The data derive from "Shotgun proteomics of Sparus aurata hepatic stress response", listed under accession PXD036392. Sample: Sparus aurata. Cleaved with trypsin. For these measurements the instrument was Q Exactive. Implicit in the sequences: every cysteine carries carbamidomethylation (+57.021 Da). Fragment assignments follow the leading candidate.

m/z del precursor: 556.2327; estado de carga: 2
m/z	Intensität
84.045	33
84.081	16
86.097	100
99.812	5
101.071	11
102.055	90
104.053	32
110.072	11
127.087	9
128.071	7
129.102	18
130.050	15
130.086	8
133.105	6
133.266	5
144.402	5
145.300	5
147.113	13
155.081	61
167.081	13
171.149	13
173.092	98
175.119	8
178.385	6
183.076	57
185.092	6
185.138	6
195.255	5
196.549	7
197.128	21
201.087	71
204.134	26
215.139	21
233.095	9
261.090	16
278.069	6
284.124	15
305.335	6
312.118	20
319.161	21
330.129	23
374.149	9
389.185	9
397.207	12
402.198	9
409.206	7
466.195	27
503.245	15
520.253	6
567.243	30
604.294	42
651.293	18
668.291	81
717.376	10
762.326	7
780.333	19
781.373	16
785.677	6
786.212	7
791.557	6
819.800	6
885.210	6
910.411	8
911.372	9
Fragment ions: y1+ (147.11); y4+ (520.25); y5+ (651.29); y6+ (780.33); y7+ (911.37); b2+ (201.09); y1-H2O+ (129.10); y1-NH3+ (130.09); y3-NH3+ (389.19); y6-H2O+ (762.33); b2-H2O+ (183.08); a2+ (173.09); internal MNQ (374.15); imm(E-H2O) (84.05); imm(K-NH3) (84.08); imm(Q) (101.07); imm(E) (102.06); imm(M) (104.05)
Matches: {"AEMEMNQMK": 0.99}
PTMs: none; Theoretical neutral mass: 1110.4508 Da; Explained intensity: 41%; Cleavages seen: 5 of 8; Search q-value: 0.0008; Protein match: Carboxypeptidase A4 (CPA2, A0A671TW43); Organism: Sparus aurata; Observed mass: 1110.451 Da; Residues the ladder does not order: A1-E2, N6-M8
Likely co-fragmented peptide: EAEITTM(ox)DGK, 2+, precursor 555.75. Ions: y2+ (204.13); y3+ (319.16); b3+ (330.13); y4+ (466.20); y5+ (567.24); y6+ (668.29); y7+ (781.37); y8+ (910.41)